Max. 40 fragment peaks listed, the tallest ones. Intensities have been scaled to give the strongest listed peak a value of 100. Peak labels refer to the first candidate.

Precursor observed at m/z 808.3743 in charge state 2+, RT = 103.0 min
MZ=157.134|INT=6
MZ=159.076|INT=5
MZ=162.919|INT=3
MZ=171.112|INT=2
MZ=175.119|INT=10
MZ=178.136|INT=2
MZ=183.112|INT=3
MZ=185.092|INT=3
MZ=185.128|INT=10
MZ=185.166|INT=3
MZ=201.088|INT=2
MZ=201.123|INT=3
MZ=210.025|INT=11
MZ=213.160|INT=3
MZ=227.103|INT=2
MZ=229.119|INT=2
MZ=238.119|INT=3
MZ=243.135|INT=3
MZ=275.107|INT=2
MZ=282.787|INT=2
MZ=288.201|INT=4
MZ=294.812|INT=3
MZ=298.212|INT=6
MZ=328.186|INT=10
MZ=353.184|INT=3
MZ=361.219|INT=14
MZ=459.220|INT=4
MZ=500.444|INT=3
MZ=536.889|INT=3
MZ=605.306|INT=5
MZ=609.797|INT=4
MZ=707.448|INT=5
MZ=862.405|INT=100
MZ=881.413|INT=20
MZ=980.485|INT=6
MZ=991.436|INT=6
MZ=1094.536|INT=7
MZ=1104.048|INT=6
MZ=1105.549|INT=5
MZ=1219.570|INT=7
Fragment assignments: 175.119 [y1] | 288.201 [y2] | 605.306 [y5] | 881.413 [y7] | 980.485 [y8] | 1094.536 [y9] | 159.076 [b2]
Best match: SAAEYNVFEGMELR
Certainty: 0.99
Alternatives: none in contention
Precursor error: -0.5 ppm
Observed mass: 1614.734 Da
Cleavage: one end was not made by the enzyme
Order not shown by the fragments: S1-A2, A3-Y5, F8-E9, G10-E12

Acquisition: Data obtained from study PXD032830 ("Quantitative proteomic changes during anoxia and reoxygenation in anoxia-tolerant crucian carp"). Recorded for this sample: organism: Carassius carassius. Enzyme used for proteolysis: trypsin. MS used: Q Exactive.